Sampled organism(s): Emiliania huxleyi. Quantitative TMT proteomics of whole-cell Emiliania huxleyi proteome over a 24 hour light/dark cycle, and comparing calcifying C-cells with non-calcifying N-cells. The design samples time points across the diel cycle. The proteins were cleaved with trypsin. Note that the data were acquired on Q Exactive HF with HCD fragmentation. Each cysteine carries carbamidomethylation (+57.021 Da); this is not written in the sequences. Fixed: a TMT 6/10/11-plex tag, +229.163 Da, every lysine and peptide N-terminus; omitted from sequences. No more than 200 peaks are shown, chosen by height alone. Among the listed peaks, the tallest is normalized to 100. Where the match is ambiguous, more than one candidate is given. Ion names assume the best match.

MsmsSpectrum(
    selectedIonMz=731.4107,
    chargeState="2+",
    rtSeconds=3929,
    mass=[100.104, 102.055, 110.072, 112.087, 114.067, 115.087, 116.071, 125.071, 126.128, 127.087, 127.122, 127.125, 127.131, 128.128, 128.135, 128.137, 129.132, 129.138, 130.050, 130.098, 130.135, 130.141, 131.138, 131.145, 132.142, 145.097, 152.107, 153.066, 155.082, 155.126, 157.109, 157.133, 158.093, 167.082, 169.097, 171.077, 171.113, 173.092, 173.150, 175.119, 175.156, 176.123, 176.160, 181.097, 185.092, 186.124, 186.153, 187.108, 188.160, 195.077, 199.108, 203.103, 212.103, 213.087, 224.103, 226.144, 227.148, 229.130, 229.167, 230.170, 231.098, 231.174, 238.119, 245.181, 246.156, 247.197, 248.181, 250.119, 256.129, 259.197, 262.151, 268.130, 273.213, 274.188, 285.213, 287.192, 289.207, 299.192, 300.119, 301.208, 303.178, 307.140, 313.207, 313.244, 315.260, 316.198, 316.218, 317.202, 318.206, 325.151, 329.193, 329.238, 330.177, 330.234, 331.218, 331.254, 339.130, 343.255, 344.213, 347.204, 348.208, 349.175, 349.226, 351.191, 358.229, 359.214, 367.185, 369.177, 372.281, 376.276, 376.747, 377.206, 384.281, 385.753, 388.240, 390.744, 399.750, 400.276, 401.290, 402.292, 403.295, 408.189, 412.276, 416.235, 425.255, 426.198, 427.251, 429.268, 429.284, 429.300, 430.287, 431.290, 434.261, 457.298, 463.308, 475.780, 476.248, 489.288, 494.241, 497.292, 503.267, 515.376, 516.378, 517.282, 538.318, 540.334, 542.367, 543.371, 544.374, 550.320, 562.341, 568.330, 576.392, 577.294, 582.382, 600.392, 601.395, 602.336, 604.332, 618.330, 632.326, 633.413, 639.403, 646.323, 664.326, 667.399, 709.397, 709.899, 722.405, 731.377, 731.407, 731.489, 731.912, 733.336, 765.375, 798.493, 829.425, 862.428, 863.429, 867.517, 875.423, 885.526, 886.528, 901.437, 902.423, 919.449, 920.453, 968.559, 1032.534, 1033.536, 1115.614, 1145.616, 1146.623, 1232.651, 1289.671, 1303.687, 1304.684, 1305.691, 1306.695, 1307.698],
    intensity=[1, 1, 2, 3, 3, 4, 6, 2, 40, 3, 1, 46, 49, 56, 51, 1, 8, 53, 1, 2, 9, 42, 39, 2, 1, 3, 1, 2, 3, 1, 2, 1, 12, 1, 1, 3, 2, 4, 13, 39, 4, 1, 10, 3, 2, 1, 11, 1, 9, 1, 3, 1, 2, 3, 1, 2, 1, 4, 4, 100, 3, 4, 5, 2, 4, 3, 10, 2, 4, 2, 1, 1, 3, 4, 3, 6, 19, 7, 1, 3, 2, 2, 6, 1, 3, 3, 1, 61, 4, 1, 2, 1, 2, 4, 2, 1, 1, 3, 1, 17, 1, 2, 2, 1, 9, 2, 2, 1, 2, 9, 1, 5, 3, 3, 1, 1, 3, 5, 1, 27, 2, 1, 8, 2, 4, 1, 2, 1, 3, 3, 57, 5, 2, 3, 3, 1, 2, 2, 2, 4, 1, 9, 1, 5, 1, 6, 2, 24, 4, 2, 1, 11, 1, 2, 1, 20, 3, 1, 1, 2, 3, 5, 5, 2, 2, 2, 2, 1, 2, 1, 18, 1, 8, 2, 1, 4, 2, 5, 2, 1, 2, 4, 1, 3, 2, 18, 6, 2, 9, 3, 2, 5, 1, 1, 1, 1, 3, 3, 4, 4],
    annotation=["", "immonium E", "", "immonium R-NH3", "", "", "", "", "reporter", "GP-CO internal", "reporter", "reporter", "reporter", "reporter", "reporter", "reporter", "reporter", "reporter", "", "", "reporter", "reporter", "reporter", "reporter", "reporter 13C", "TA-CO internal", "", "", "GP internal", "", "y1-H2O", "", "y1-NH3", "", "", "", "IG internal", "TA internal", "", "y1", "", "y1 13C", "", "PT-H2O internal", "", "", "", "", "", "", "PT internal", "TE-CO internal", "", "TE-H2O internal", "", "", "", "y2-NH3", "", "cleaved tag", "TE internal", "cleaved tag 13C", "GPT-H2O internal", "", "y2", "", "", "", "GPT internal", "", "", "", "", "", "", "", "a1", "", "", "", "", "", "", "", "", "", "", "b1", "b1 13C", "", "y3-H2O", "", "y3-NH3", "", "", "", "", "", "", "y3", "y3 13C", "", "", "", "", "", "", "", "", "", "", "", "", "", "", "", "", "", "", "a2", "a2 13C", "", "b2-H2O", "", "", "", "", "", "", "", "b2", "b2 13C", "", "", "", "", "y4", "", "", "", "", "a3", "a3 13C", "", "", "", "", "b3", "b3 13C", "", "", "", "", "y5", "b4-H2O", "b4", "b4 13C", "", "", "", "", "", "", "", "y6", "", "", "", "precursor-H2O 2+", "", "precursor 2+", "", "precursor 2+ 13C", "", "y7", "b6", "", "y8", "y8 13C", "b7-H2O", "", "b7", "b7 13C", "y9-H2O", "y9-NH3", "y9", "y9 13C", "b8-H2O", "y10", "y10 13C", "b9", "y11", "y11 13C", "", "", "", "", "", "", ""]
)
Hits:
1. SLIGPTSTETAR, probability 0.99
PTMs: only the fixed ones | Molecular formula: C59[13C]4H109N16[15N]O22 | Calculated monoisotopic mass: 1460.8038 Da | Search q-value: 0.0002 | Observed mass: 1460.807 Da | Order not fixed by the main ion series: none